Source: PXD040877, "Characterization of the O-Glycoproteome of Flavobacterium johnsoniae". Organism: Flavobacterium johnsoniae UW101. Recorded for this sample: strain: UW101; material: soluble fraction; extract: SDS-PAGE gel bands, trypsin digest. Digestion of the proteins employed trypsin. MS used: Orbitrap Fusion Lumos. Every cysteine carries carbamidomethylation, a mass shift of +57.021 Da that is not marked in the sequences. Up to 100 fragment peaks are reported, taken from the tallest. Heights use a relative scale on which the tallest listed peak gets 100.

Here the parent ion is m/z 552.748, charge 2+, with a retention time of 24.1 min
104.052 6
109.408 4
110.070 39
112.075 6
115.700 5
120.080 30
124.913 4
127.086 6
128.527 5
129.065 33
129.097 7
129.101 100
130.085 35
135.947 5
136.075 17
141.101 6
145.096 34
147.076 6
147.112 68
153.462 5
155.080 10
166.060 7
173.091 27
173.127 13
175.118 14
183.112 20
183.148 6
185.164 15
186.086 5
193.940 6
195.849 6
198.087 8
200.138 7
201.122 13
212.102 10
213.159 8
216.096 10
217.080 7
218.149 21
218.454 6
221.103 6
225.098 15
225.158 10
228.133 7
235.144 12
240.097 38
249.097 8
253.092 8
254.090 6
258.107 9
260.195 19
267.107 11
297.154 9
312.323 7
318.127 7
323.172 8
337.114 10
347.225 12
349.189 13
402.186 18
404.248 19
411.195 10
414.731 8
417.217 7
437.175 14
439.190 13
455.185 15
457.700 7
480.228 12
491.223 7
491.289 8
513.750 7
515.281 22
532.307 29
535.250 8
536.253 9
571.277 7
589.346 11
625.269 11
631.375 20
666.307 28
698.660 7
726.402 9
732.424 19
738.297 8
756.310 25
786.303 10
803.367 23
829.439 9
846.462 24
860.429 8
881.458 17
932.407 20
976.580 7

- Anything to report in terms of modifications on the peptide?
  No, none to report.

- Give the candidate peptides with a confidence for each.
  TAEHWMMAK (0.99)

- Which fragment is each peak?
  129.101 [y1-H2O] | 147.112 [y1] | 110.070 [H immonium] | 130.085 [y1-NH3] | 145.096 [a2] | 666.307 [y5] | 173.091 [b2] | 756.310 [b6] | 803.367 [y6] | 218.149 [y2] | 932.407 [y7] | 402.186 [y6^2+] | 455.185 [HWM internal] | 349.189 [y3] | 439.190 [b4] | 201.122 [y2-NH3] | 480.228 [y4] | 625.269 [b5] | 411.195 [a4] | 155.080 [b2-H2O] | 738.297 [b6-H2O] | 457.700 [y7-H2O^2+] | 200.138 [y2-H2O] | 104.052 [M immonium]

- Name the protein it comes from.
  NADAR domain-containing protein (Fjoh_0750, A5FLX8), residues 50 to 58.